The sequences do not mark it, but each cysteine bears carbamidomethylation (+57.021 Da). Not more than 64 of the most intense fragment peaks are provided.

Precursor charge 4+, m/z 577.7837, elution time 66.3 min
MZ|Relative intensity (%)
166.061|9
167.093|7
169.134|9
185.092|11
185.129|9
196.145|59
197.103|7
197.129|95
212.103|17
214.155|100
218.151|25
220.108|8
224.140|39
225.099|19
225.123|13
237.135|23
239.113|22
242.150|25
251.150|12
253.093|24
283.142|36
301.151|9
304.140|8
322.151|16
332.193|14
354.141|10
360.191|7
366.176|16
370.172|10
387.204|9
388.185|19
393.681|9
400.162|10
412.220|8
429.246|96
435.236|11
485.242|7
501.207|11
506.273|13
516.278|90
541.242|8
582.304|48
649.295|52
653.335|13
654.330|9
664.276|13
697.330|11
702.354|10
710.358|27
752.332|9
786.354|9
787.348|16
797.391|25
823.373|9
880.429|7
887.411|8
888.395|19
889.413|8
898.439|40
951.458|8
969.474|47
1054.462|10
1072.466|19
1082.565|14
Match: QLYFDHTPSHLATSGHSPNAK (0.99)
Modifications: none; Elemental formula: C102H150N30O32; Precursor mass error: +1.1 ppm; Intensity explained: 74%; Backbone bonds with an ion: 12 of 20; Protein match: Uncharacterized protein (LtaPh_3007200, A0A640KLP6); Taxon: Leishmania tarentolae; Order taken from the database: Q1-L2, Y3-T7, P8-H10, A20-K21
Peak identities:
  185.092 int(PS)
  185.129 int(LA)
  197.103 int(SH-CO)
  212.103 int(PN)
  214.155 a2
  218.151 y2
  224.140 b2-H2O
  225.099 int(SH)
  225.123 b2-NH3
  239.113 int(HT)
  242.150 b2
  251.150 int(HL)
  253.093 int(DH)
  283.142 int(PNA)
  304.140 int(PSH-H2O)
  322.151 int(PSH)
  332.193 y3
  354.141 int(DHT)
  370.172 int(SPNA)
  387.204 b3-H2O
  388.185 b3-NH3
  393.681 b6-H2O++
  400.162 int(FDH)
  412.220 y4-NH3
  429.246 y4
  435.236 int(PSHL)
  485.242 y10++
  501.207 int(FDHT)
  506.273 int(PSHLA)
  516.278 y5
  649.295 b5-H2O
  653.335 y6
  697.330 b12-NH3++
  702.354 y14++
  710.358 y7
  786.354 b6-H2O
  787.348 b6-NH3
  797.391 y8
  880.429 y9-H2O
  887.411 b7-H2O
  888.395 b7-NH3
  898.439 y9
  951.458 y10-H2O
  969.474 y10
  1072.466 b9-NH3
  1082.565 y11

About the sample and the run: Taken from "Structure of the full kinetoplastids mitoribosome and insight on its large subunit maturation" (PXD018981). The study covers Leishmania tarentolae and Trypanosoma cruzi cruzi. Proteins were proteolysed with trypsin. The measurements were made on Q Exactive.